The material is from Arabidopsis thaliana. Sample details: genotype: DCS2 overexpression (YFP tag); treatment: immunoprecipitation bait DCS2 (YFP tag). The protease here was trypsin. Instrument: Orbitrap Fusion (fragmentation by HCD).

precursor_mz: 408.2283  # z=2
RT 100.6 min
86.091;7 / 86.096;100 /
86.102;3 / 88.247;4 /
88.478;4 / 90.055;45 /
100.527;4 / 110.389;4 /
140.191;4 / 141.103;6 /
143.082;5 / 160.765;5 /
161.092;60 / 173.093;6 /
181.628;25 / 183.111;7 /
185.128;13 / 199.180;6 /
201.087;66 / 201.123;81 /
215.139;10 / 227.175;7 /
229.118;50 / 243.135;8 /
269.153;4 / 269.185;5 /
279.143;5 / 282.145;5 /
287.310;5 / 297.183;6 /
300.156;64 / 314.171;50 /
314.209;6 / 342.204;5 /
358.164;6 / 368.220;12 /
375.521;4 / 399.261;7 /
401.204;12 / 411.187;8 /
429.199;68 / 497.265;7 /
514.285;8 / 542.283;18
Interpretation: DLAELIAA
Probability correct: 99%
Mods: none | Chemical formula: C36H62N8O13 | Calculated mass: 814.4436 Da | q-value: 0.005 | Residues whose order the peaks leave open: D1-L2
Peak identities:
imm(L/I): 86.096
y_1: 90.055
y_2-H2O: 143.082
y_2: 161.092
int(AE-CO): 173.093
int(LA): 185.128
int(LI-CO): 199.180
int(AE): 201.087
a_2: 201.123
int(EL-CO): 215.139
int(LI): 227.175
b_2: 229.118
int(EL): 243.135
b_3-H2O: 282.145
b_3: 300.156
int(LAE): 314.171
a_4: 401.204
b_4-H2O: 411.187
b_4: 429.199
a_5: 514.285
b_5: 542.283